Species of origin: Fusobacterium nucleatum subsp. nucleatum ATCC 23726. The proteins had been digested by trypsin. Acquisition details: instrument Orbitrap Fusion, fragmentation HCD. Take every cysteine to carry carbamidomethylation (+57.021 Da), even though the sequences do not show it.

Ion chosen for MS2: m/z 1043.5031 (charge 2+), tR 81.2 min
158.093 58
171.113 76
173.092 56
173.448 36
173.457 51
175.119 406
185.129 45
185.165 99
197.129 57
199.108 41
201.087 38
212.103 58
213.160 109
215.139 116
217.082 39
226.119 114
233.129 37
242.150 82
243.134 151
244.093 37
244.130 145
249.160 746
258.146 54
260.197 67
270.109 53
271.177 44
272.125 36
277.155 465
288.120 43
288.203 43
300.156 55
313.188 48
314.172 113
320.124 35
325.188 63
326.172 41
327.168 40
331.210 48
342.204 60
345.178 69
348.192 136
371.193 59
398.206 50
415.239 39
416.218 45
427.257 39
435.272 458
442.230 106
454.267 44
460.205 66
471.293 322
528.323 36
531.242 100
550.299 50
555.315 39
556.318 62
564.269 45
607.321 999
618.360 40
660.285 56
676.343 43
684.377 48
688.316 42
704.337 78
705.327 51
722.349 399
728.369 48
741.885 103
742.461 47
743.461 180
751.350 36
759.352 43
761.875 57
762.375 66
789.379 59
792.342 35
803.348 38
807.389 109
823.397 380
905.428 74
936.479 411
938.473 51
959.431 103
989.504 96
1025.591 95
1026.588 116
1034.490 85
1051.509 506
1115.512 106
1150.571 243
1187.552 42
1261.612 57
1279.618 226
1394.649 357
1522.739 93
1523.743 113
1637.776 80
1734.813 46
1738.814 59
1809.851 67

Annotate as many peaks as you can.
y(1) +R	175.119
y(2) +L	288.203
y(3) +F	435.272
y(4) +D	550.299
y(5) +G	607.321
y(6) +N[+0.9840]	722.349
y(7) +T	823.397
y(8) +I	936.479
y(9) +D	1051.509
y(10) +V	1150.571
y(11) +E	1279.618
y(12) +D	1394.649
y(13) +K	1522.739
y(13)++	761.875
y(14) +D	1637.776
y(15) +T	1738.814
y(16) +A	1809.851
y(16)++	905.428
b(2) +YI	277.155
b(3) +A	348.192
b(5) +TD	564.269
b(7) +KD	807.389
y(1)-NH3	158.093
y(2)-NH3	271.177
y(6)-H2O	704.337
y(6)-NH3	705.327
y(11)-H2O	1261.612
b(7)-H2O	789.379
a(2)	249.160
parent-H2O++	1034.490
internal AT	173.092
internal IA	185.129
internal IT-H2O	197.129
internal IT	215.139
internal TD	217.082
internal DK	244.130
internal ATD-H2O	270.109
internal ATD	288.120
internal GDF	320.124
internal TDK-H2O	327.168
internal TDK	345.178
internal ATDK	416.218
internal TDKD	460.205
y(13)++ iso1	762.375
y(13) iso1	1523.743

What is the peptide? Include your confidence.
YIATDKDEVDITN[+0.9840]GDFLR, 99%